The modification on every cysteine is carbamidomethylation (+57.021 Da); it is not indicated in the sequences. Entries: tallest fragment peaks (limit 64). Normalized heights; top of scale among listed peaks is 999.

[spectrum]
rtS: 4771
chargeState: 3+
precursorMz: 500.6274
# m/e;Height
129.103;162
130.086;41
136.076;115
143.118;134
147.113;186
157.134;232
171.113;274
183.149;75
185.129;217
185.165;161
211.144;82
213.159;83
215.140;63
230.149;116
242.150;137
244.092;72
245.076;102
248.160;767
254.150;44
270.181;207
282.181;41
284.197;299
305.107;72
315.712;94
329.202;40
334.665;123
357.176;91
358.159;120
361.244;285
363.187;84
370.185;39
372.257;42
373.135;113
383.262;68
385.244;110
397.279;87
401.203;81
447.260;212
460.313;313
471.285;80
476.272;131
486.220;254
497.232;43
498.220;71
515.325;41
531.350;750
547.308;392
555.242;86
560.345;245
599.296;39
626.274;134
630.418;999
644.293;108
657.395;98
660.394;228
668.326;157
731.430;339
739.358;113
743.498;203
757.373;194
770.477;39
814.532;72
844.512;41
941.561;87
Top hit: IQDELSAIVAVITK
P(correct): 0.99
Elemental formula: C67H118N16O22
Theoretical neutral mass: 1498.8607 Da
Precursor error: -0.2 ppm
Intensity explained: 63%
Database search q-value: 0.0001
Measured neutral mass: 1498.860 Da
Order taken from the database: I1-Q2, L5-S6
Ions assigned: y(1)-H2O 129.103 | y(1)-NH3 130.086 | y(1) 147.113 | AI-CO internal 157.134 | AI internal 185.129 | IV-CO internal 185.165 | IV internal 213.159 | IT internal 215.140 | y(2)-H2O 230.149 | b(2) 242.150 | QD internal 244.092 | DE internal 245.076 | y(2) 248.160 | VAV internal 270.181 | y(6) 2+ 315.712 | b(3) 357.176 | DEL internal 358.159 | y(3) 361.244 | y(7) 2+ 372.257 | QDE internal 373.135 | IVAV internal 383.262 | LSAI internal 385.244 | ELSA internal 401.203 | y(4) 460.313 | b(4) 486.220 | y(5) 531.350 | y(6) 630.418 | b(6)-H2O 668.326 | b(7)-H2O 739.358 | y(7) 743.498 | b(7) 757.373 | y(8) 814.532
Probably mixed in: IGIIYPLAIALDTK, charge 3, m/z 500.97; its peaks: b(2) 171.113 | b(3) 284.197 | y(3) 363.187 | b(4) 397.279 | y(4) 476.272 | y(5) 547.308 | b(5) 560.345 | b(6) 657.395 | y(6) 660.394 | y(7) 731.430 | b(7) 770.477 | y(8) 844.512 | y(9) 941.561

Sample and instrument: Sampled organism(s): Psylliodes chrysocephalus. The study asks whether the microRNA pathway regulates obligatory summer dormancy (aestivation) in the cabbage stem flea beetle. Female adults fed dsRNA against Dicer-1 and Drosha, or control dsRNA against GFP, were sampled before aestivation (5 days) and during aestivation (15 days), with controls also at 30 days. Whole-body proteomes were compared by label-free quantification. Sample details: material: whole body, adult females (pool of 4). The digesting enzyme was trypsin. MS/MS on Q Exactive, fragmentation by HCD.